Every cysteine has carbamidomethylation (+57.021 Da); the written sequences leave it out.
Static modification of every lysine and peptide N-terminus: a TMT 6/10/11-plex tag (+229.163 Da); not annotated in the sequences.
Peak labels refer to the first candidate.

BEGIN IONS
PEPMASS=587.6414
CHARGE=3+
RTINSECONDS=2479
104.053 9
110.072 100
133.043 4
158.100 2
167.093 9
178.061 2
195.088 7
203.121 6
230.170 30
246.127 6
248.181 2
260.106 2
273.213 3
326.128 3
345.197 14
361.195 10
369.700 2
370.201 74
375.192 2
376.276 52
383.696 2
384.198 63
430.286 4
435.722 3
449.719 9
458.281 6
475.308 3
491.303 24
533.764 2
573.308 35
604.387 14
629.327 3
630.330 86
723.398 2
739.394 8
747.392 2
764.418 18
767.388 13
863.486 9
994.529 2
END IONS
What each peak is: [(376.276, "y1"), (491.303, "y2"), (604.387, "y3"), (764.418, "y4"), (863.486, "y5"), (994.529, "y6"), (345.197, "b1"), (458.281, "b2"), (573.308, "b3"), (630.330, "b4"), (767.388, "b5"), (384.198, "b5^2"), (449.719, "b6^2"), (747.392, "y4-17"), (375.192, "b5-18^2"), (430.286, "a2"), (739.394, "a5"), (167.093, "int(GH-28)"), (195.088, "int(GH)"), (260.106, "int(VC)"), (326.128, "int(GHM)"), (104.053, "M immonium"), (110.072, "H immonium"), (133.043, "C(cam) immonium"), (230.170, "cleaved tag")]
Putative IDs:
1. DIDGHMVCLDK | very high
Elemental formula: C69[13C]8H127N17[15N]2O23S2
Monoisotopic mass: 1759.9003 Da
Precursor mass error: +1.2 ppm
Explained intensity: 81%
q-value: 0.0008
Protein match: Phospholipid hydroperoxide glutathione peroxidase GPX4 (Gpx4, O70325)
Residues: 48-58
Organism: Mus musculus
Residues the ladder does not order: none

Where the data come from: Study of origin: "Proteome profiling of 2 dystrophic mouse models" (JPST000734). Species sampled: Mus musculus. Sample details: strain: C57BL/6 background; material: tibialis anterior muscle; health: mixed: healthy and Duchenne muscular dystrophy models; time: 16 weeks of age; multiplexed genotypes: wild type, mdx, mdx52 (3 mice each); fraction: IEF fraction 36. Digestion: trypsin. Spectra were recorded on Q Exactive using HCD fragmentation.